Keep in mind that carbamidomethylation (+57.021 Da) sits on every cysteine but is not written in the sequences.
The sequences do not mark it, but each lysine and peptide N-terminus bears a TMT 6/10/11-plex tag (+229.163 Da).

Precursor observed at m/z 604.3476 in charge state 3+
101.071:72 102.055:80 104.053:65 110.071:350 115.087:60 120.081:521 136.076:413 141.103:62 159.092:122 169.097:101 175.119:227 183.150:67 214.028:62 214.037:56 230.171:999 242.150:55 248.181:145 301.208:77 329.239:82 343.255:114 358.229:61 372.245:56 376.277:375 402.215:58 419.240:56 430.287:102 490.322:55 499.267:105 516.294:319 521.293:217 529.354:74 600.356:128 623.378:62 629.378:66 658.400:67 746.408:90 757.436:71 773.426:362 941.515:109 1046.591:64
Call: VTVEDPALQIPPFR
Estimated confidence: secure, 99%
Modified residues: only the fixed ones
Molecular formula: C81[13C]4H136N19[15N]O23
Monoisotopic mass: 1810.0192 Da
Mass error: +1.0 ppm
Backbone bonds with an ion: 11 of 13
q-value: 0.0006
Protein match: RNA helicase aquarius (AQR, O60306)
Position in protein: 735-748
Taxon: Homo sapiens
Fragment assignments: 230.171: intact tag | 120.081: immonium F | 773.426: b5 | 516.294: y4 | 175.119: y1 | 941.515: b7 | 499.267: y4-NH3 | 430.287: b2 | 329.239: b1 | 102.055: immonium E | 529.354: b3 | 101.071: immonium Q | 757.436: y6 | 658.400: b4 | 629.378: y5 | 402.215: y3-NH3 | 419.240: y3

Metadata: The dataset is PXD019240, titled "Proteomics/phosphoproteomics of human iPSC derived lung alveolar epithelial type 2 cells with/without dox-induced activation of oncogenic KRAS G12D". The sample was prepared from Homo sapiens. Recorded for this sample: strain: iPSC line with NKX2-1 GFP and SFTPC tdTomato reporters; material: iPSC-derived alveolar epithelial type 2 cells; genotype: doxycycline-inducible KRAS G12D in AAVS1; extract: whole proteome; tmt mix: doxycycline vs vehicle. Digested with trypsin. Source instrument: Q Exactive HF-X. Processing: isotope clusters collapsed and converted to charge 1; other peaks left as measured.